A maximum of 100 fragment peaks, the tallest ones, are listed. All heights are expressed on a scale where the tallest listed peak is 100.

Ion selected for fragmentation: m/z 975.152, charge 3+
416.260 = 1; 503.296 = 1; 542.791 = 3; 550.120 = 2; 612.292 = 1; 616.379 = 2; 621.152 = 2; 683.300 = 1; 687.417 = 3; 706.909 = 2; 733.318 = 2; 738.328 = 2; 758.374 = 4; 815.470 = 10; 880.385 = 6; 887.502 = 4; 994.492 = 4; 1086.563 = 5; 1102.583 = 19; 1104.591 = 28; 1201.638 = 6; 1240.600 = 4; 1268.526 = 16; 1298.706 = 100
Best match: LM(ox)GHFMFLC(cam)DPFIPVQSAEALSAVAR
Match confidence: uncertain, 50%
Not ruled out: LMGHFM(ox)FLC(cam)DPFIPVQSAEALSAVAR (uncertain, 40%)
Observed mass: 2922.434 Da
Interpreted peaks, taking the likeliest candidate:
416.260 y4
503.296 y5
542.791 y11-H2O^2
616.379 y6
683.300 b11^2
687.417 y7
733.318 b6
880.385 b7
887.502 y9
1102.583 y11
1201.638 y12
1268.526 b10
1298.706 y13

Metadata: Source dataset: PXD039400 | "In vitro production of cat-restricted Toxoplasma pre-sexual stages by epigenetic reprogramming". Species in the dataset: Homo sapiens and Toxoplasma gondii RH. Conditions of this sample: strain: RH AP2XII-1 mAID / AP2XI-2 mAID; material: infected human foreskin fibroblast cells; genotype: AP2XII-1 and AP2XI-2 conditional double knockdown (auxin-inducible degron); treatment: indole-3-acetic acid (AP2 depletion); time: 48 h; medium: DMEM with 10% fetal bovine serum. enzyme=trypsin. MS used: Q Exactive HF.